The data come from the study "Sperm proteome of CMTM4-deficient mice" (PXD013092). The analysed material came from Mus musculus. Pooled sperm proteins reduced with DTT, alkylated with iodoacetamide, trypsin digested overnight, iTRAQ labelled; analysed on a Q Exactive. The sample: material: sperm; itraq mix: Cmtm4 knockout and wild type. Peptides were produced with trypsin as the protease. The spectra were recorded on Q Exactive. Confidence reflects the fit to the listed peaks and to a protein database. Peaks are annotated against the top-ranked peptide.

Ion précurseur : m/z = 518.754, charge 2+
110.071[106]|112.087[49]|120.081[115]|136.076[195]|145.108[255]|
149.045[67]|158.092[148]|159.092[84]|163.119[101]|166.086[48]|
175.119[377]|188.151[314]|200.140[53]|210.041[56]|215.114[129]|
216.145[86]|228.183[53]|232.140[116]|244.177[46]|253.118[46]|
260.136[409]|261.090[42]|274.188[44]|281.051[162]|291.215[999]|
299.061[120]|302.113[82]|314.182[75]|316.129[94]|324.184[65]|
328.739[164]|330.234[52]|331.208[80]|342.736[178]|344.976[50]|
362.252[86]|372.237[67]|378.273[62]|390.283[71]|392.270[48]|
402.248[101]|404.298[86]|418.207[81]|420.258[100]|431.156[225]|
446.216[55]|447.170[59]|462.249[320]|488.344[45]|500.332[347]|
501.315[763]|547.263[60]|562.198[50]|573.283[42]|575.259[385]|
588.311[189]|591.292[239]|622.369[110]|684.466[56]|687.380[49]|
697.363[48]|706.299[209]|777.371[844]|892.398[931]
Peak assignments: 175.12 -> y1, 232.14 -> y2, 331.21 -> y3, 462.25 -> y4, 591.29 -> y5, 777.37 -> y6, 260.14 -> b1, 446.22 -> b2, 575.26 -> b3, 706.30 -> b4, 158.09 -> y1-NH3, 215.11 -> y2-NH3, 314.18 -> y3-NH3, 573.28 -> y5-H2O, 547.26 -> a3, 447.17 -> internal WEM, 112.09 -> imm R-NH3, 159.09 -> imm W, 145.11 -> tag ion
Sequence: [iTRAQ4plex]-DWEMVGR
P(correct): 0.99
Alternatives: none close
Mods: an iTRAQ 4-plex tag on the N-terminus; Source protein: N-acetylgalactosamine-6-sulfatase (Galns, Q571E4); Residues: 180-186; Stretches of unproven order: none